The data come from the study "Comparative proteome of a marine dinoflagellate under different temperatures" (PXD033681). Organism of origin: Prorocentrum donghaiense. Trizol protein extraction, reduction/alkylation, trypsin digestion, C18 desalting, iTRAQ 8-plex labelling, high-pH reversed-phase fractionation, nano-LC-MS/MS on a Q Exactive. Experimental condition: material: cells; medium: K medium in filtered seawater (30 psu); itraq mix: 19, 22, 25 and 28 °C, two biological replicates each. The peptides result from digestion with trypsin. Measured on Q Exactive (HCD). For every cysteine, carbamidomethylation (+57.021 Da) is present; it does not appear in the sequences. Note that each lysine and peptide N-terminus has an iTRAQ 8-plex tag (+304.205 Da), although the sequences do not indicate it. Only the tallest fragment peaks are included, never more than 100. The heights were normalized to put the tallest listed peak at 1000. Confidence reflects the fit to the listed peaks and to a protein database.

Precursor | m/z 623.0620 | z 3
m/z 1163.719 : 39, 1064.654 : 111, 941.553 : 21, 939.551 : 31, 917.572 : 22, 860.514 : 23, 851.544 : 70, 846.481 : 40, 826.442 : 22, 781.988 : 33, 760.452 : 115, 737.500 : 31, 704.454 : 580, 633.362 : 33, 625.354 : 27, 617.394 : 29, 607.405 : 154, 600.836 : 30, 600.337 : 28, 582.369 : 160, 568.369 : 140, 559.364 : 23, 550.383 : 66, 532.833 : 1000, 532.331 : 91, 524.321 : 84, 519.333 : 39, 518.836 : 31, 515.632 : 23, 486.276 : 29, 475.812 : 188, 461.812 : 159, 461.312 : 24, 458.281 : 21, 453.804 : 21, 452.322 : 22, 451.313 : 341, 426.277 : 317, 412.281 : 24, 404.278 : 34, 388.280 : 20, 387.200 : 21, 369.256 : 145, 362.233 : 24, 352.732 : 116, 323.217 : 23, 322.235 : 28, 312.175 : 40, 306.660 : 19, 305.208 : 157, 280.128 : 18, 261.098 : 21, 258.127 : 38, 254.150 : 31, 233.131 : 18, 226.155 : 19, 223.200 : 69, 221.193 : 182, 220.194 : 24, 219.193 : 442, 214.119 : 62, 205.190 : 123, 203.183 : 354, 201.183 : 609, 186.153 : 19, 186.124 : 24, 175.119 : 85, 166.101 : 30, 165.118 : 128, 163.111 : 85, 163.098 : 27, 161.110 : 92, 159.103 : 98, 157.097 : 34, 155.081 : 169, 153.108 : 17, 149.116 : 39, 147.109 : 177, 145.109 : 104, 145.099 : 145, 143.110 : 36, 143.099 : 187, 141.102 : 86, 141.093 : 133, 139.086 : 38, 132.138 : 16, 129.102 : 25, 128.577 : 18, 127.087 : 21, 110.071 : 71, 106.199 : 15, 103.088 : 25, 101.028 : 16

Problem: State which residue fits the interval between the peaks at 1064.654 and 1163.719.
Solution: A difference of 99.065 is observed; it matches valine (V), residue mass 99.068.

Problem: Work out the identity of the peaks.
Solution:
254.150	internal VPG
305.208	intact tag
352.732	y4 2+
369.256	b1 2+
426.277	b2 2+
451.313	y1
475.812	b3 2+
524.321	b4-NH3 2+
532.833	b4 2+
550.383	y2
582.369	b5 2+
607.405	y3
617.394	parent-NH3 3+
704.454	y4
737.500	b1
851.544	b2
917.572	y6
1064.654	b4
1163.719	b5

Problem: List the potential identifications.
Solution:
1. KNVNVPGVK (prob. 90%)